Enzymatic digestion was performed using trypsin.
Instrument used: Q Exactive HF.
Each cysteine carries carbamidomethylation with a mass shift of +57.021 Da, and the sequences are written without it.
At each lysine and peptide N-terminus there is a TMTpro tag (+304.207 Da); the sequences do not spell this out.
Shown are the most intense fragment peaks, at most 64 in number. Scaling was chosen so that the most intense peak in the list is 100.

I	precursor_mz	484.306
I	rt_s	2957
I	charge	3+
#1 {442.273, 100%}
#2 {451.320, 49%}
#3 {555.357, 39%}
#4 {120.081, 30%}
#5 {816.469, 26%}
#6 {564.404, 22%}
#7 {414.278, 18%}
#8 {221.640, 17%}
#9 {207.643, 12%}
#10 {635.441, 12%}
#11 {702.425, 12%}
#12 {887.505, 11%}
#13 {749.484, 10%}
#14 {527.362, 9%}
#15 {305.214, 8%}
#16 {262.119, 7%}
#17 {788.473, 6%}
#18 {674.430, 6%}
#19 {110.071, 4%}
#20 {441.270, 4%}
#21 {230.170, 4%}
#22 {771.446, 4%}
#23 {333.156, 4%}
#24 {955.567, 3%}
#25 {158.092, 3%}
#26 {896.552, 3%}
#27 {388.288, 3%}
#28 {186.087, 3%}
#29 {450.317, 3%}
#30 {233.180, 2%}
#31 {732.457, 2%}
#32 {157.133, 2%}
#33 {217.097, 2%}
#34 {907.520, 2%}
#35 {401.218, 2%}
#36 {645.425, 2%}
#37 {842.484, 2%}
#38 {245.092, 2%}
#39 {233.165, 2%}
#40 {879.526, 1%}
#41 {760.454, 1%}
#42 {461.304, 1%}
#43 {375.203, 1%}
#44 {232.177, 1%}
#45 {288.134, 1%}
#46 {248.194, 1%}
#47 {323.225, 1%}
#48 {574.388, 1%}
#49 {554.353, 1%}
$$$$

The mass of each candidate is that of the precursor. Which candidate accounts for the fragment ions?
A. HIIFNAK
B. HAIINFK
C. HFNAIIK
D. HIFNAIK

Choose D, HIFNAIK. Per candidate, the matched b and y ions number 5 for A, 3 for B, 5 for C and 11 for D.

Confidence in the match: 99%
Peak labels: 110.071 immonium H; 120.081 immonium F; 158.092 int(NA-CO); 186.087 int(NA); 221.640 b1^2; 262.119 int(FN); 305.214 whole tag; 333.156 int(FNA); 375.203 int(IFN); 414.278 a1; 442.273 b1; 451.320 y1; 527.362 a2; 555.357 b2; 564.404 y2; 635.441 y3; 674.430 a3; 702.425 b3; 732.457 y4-NH3; 749.484 y4; 788.473 a4; 816.469 b4; 879.526 y5-NH3; 887.505 b5; 896.552 y5